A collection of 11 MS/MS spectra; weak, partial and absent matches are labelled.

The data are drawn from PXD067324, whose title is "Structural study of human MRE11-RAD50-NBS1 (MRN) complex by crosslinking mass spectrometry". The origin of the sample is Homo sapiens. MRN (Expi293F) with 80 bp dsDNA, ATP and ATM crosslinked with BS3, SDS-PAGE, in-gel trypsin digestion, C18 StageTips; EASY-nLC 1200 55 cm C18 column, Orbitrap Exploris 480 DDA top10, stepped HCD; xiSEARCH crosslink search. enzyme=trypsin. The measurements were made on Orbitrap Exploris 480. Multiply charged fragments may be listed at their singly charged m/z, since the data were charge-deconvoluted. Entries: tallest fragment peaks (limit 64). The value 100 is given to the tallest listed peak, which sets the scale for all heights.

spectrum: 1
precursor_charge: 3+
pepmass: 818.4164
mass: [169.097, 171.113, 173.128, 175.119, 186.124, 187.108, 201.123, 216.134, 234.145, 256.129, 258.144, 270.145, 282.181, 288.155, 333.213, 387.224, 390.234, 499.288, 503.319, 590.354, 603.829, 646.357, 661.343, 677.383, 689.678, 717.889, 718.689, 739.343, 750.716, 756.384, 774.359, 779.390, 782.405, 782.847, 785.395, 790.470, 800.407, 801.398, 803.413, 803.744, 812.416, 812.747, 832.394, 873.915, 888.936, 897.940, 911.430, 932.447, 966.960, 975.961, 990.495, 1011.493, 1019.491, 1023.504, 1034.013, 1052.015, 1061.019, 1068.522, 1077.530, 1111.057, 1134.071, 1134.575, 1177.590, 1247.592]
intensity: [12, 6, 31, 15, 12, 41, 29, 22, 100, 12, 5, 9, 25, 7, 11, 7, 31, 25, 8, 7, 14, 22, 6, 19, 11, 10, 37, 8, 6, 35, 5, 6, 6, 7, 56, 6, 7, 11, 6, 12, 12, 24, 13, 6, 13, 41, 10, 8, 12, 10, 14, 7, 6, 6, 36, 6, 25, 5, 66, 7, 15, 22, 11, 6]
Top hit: VSLSSK(cam)C(cam)AEIDREMISSLGVSK, fairly high
Neutral mass: 2452.227 Da
Fragment annotation:
b2-H2O	169.097
internal LG	171.113
internal SL-CO	173.128
b2	187.108
internal SL	201.123
y2-H2O	216.134
y2	234.145
internal SLG	258.144
internal SLS-H2O	270.145
b3-H2O	282.181
internal SLS	288.155
y3	333.213
b4	387.224
y4	390.234
y5	503.319
y6	590.354
y11++	603.829
y12++	661.343
y7	677.383
y13++	717.889
y19+++	718.689
y20+++	756.384
y14++	782.405
y21+++	785.395
y8	790.470
b7-H2O	801.398
parent-H2O+++	812.416
parent-NH3+++	812.747
b14++	832.394
b15++	888.936
y16++	897.940
b16++	932.447
b17-H2O++	966.960
b17++	975.961
y17++	990.495
b9	1019.491
b18-H2O++	1023.504
y18++	1034.013
b19-H2O++	1052.015
b19++	1061.019
y19-H2O++	1068.522
y19++	1077.530
y20++	1134.071
y20++ isotope	1134.575
y21++	1177.590
b11	1247.592

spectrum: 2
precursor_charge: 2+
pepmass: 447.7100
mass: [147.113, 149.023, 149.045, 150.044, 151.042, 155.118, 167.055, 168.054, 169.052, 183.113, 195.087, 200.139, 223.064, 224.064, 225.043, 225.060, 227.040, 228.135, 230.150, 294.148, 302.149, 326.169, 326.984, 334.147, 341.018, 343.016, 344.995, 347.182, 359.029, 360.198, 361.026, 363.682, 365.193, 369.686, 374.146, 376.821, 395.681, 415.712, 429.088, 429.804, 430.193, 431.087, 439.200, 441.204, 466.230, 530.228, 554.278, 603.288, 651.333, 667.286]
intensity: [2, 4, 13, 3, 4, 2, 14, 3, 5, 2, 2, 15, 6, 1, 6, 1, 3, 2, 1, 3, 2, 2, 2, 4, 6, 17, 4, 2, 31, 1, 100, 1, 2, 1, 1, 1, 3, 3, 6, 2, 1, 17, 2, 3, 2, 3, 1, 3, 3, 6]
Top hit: no confident match
Neutral mass: 893.405 Da

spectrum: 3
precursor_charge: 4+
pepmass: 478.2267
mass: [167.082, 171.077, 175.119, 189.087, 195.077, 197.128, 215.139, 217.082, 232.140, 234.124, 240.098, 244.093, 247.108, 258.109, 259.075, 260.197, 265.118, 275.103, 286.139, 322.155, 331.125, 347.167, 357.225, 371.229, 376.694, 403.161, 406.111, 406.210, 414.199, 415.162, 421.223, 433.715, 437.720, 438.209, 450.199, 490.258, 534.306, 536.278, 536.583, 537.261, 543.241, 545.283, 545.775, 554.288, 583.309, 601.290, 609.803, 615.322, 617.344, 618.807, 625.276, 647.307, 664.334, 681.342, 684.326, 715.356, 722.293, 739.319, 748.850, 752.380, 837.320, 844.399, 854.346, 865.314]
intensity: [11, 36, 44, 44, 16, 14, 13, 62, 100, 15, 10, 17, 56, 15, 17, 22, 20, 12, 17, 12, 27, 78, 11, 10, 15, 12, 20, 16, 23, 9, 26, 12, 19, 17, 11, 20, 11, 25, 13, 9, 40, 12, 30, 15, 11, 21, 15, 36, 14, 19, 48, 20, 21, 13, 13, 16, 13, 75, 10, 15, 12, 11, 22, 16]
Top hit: (cam)-LDQEMEQLNHHTTTR, low; or LD(cam)QEMEQLNHHTTTR, very low
Too few site-determining ions to place the modification firmly.
Neutral mass: 1908.878 Da
Fragment annotation, assuming the first:
y1	175.119
b2	286.139
y6++	376.694
b3	414.199
y7++	433.715
y8++	490.258
b4	543.241
y9-H2O++	545.283
y9-NH3++	545.775
y9++	554.288
y10-H2O++	609.803
y5	615.322
y10++	618.807
y11++	684.326
y12++	748.850
y6	752.380

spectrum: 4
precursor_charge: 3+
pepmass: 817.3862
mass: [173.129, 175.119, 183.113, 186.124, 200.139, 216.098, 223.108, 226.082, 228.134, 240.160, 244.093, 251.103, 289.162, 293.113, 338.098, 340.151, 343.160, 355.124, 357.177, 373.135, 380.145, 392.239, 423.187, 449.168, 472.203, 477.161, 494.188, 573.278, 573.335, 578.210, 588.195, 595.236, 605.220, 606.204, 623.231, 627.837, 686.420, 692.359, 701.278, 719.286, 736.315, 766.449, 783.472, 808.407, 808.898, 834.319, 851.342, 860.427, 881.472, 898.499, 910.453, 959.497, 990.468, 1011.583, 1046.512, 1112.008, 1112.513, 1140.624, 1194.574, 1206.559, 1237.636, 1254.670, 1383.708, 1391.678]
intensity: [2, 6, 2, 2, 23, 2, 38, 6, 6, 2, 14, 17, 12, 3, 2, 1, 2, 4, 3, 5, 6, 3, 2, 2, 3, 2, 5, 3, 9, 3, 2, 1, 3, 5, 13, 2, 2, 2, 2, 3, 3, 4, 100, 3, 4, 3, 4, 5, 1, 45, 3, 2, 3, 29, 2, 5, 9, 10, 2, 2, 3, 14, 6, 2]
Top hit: NIDQC(cam)SEIVK(cam)C(cam)SVSSLGFNVH, low
Neutral mass: 2449.137 Da
Fragment annotation:
a2	200.139
b2	228.134
b3	343.160
y5	573.278
y8	860.427
y16++	910.453
y9	959.497
y17++	990.468
y19++	1112.008
y19++ isotope	1112.513
y11	1206.559
y12	1391.678

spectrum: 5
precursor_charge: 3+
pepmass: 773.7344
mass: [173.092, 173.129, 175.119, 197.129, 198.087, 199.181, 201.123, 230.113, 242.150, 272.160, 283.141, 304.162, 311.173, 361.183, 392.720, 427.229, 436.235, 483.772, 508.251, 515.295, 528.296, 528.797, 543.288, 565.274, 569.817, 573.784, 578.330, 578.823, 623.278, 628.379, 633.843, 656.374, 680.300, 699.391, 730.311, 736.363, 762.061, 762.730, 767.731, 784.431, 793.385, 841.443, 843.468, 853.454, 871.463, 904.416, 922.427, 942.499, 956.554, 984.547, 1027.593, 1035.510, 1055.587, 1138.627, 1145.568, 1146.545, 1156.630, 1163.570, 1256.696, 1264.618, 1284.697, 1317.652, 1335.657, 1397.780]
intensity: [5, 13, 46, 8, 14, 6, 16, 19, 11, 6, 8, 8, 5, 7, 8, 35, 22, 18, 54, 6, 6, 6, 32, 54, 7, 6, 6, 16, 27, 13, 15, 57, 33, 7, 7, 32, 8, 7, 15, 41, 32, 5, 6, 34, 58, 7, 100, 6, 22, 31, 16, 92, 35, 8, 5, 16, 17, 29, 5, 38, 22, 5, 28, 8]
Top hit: ARDSLIQSLATQLELDGFE(cam)R, low; or ARDSLIQSLATQLE(cam)LDGFER, very low; or ARDSLIQSLATQLELD(cam)GFER, very low
Too few site-determining ions to place the modification firmly.
Neutral mass: 2318.181 Da
Fragment annotation, assuming the first:
internal AT	173.092
internal SL-CO	173.129
y1	175.119
internal SL	201.123
internal TQ	230.113
internal IQ	242.150
internal SLA	272.160
y4++	283.141
y2	361.183
b7++	392.720
b8-H2O++	427.229
b8++	436.235
b9-H2O++	483.772
y3	508.251
a5	515.295
b10++	528.296
b10++ isotope	528.797
b5	543.288
y4	565.274
b11-H2O++	569.817
b11++	578.823
a6	628.379
b12-H2O++	633.843
b6	656.374
y5	680.300
b13++	699.391
parent-H2O+++	767.731
b7	784.431
y6	793.385
a8	843.468
b8-H2O	853.454
b8	871.463
y7-H2O	904.416
y7	922.427
a9	956.554
b9	984.547
a10	1027.593
y8	1035.510
b10	1055.587
b11-H2O	1138.627
y9-H2O	1145.568
y9-NH3	1146.545
b11	1156.630
y9	1163.570
a12	1256.696
y10	1264.618
b12	1284.697
y11-H2O	1317.652
y11	1335.657
b13	1397.780

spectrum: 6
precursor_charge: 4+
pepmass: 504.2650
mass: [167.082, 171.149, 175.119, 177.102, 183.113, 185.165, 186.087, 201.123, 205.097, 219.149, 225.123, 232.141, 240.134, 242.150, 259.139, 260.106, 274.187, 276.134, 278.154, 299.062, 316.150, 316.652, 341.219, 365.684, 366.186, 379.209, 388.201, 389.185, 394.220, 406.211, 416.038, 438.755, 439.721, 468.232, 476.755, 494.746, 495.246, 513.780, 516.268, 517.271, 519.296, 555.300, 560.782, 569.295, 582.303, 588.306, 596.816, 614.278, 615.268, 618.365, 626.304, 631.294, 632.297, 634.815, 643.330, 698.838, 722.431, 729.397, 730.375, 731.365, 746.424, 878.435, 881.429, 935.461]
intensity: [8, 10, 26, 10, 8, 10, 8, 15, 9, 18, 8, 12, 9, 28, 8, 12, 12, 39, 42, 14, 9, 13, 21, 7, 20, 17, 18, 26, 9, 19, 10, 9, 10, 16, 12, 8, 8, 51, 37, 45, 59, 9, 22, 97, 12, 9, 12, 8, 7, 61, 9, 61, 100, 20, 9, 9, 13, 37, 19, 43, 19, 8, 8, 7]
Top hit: KQHLK(cam)EMGQMQVLQMK, low; or KQHLKEM(cam)GQMQVLQMK, very low; or KQHLKE(cam)MGQMQVLQMK, very low
Too few site-determining ions to place the modification firmly.
Neutral mass: 2013.031 Da
Fragment annotation, assuming the first:
b2-NH3	240.134
y2	278.154
internal QVL	341.219
internal QHL	379.209
y3-H2O	388.201
y3-NH3	389.185
b3	394.220
y3	406.211
b7++	476.755
y4	519.296
b9-NH3++	560.782
b9++	569.295
y5	618.365
b10-NH3++	626.304
b10++	634.815
y6-NH3	729.397
y6	746.424

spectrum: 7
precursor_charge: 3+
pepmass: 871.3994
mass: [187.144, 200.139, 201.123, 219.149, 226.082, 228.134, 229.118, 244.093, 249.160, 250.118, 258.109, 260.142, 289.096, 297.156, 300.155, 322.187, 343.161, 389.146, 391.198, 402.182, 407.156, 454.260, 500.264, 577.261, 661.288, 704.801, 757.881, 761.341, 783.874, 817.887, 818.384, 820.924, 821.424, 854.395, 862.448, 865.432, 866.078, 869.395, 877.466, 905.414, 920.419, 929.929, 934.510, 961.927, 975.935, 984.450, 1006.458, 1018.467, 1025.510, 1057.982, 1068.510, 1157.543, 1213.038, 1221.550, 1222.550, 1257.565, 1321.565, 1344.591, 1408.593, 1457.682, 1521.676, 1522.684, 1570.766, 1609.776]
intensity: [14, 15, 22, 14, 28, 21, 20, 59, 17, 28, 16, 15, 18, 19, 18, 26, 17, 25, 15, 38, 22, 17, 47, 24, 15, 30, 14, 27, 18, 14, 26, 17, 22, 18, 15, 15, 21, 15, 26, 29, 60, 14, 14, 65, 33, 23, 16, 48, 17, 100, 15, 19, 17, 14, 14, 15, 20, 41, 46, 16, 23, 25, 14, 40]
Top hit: AVENYINC(pam)LLSGEEHDM(ox)WVFR, low; or AVENYINC(pam)LLSGEEHDMW(ox)VFR, very low
Too few site-determining ions to place the modification firmly.
Neutral mass: 2611.176 Da
Fragment annotation, assuming the first:
b3	300.155
y2	322.187
internal VEN	343.161
internal ENY-H2O	389.146
internal NYI	391.198
internal INC(pam)	402.182
internal ENY	407.156
b5	577.261
y10++	661.288
y11++	704.801
y12++	761.341
y13++	817.887
y13++ isotope	818.384
y6	869.395
y15-CH4SO++	929.929
y15++	961.927
y7	1006.458
y16++	1018.467
y19-NH3++	1213.038
y19++	1221.550
y10-CH4SO	1257.565
y10	1321.565
y11-CH4SO	1344.591
y11	1408.593
y12-CH4SO	1457.682
y12	1521.676
y12 isotope	1522.684
y13-CH4SO	1570.766

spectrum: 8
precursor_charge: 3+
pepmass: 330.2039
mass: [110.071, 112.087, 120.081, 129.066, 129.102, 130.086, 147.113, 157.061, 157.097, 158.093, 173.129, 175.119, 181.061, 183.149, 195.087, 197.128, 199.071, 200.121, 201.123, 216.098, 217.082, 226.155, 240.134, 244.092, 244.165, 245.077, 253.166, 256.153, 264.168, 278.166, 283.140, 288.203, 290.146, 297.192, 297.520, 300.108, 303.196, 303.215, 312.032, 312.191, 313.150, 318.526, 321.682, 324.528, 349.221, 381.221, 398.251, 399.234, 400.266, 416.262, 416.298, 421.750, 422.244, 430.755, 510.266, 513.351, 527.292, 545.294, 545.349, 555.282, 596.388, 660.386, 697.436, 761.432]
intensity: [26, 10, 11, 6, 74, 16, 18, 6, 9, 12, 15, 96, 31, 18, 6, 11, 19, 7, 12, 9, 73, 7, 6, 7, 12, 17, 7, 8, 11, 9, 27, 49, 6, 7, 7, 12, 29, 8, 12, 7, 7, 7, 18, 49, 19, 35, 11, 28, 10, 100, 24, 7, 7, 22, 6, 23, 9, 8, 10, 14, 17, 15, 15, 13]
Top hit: not identified
Neutral mass: 987.590 Da

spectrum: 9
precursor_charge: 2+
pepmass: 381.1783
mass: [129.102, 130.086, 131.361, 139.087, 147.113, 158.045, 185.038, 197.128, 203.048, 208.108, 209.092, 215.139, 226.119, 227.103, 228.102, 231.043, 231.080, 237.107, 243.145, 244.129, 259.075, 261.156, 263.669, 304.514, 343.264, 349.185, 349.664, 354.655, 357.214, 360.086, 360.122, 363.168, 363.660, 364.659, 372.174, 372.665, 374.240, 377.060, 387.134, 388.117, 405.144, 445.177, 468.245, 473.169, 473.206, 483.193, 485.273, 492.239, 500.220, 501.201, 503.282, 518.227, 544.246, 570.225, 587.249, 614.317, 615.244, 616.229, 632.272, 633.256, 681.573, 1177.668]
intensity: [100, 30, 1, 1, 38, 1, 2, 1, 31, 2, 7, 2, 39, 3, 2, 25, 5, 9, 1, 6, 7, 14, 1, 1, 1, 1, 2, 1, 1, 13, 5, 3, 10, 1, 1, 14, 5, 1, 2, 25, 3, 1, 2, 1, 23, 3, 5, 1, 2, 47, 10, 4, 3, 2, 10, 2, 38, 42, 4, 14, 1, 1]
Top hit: M(ox)E(-h2o)EAVGK, fairly high
Neutral mass: 760.342 Da
Fragment annotation:
y1-H2O	129.102
y1-NH3	130.086
y1	147.113
a2	231.080
b2	259.075
y4-NH3	357.214
a3	360.122
parent-H2O++	372.174
parent-NH3++	372.665
y4	374.240
b3	388.117
y5-H2O	485.273
y5	503.282
a6	587.249
y6	614.317
b6	615.244

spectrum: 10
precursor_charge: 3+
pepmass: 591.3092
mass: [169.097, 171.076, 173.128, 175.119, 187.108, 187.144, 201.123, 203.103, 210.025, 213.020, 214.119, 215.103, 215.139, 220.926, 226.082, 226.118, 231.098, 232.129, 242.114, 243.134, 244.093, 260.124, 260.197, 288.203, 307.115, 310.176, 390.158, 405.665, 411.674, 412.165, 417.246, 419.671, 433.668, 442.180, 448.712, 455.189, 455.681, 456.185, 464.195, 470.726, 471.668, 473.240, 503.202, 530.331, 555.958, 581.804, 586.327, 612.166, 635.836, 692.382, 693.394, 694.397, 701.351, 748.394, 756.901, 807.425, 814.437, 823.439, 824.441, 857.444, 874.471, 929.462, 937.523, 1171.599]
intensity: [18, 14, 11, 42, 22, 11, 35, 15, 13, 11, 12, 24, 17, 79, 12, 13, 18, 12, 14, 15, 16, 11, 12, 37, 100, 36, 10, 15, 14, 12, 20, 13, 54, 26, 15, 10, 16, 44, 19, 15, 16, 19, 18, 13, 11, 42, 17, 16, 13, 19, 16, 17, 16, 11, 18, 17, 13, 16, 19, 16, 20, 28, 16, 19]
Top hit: (cam)-TTELVNKDLDIYYK, fairly high
Neutral mass: 1770.906 Da
Fragment annotation:
a2	232.129
b2-H2O	242.114
b2	260.124
y2	310.176
y3	473.240
y4	586.327
y10++	635.836
y11++	692.382
y5	701.351
y12-NH3++	748.394
y12++	756.901
y13++	807.425
y6	814.437
y7	929.462
y9	1171.599

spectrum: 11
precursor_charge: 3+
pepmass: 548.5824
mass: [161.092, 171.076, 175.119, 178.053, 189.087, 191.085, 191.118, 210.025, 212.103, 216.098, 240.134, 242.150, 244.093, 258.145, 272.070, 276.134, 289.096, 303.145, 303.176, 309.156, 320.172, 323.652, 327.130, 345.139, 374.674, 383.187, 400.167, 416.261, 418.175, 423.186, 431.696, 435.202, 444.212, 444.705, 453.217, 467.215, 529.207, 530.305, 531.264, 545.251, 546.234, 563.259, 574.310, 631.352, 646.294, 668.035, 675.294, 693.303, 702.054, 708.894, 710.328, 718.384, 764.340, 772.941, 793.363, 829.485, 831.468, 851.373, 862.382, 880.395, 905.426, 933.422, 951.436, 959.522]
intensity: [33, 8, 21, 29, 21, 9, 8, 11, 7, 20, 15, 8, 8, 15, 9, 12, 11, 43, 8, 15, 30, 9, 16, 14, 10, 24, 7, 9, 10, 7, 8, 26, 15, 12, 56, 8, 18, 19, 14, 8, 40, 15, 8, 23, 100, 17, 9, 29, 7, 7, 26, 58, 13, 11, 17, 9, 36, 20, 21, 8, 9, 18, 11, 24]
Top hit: YRPNDFSAFQ(-nh3)C(cam)QK, low; or YRPNDFSAFQC(cam)Q(-nh3)K, very low
Too few site-determining ions to place the modification firmly.
Neutral mass: 1642.725 Da
Fragment annotation, assuming the first:
y2-NH3	258.145
b2-NH3	303.145
b2	320.172
b5++	323.652
internal PND	327.130
y3-NH3	418.175
b7-H2O++	431.696
y3	435.202
internal FSAF	453.217
b8-H2O++	467.215
y4-NH3	529.207
b4	531.264
y4	546.234
b5	646.294
y5	693.303
y6	764.340
b6	793.363
y7	851.373
b7-H2O	862.382
b7	880.395
b8-H2O	933.422
b8	951.436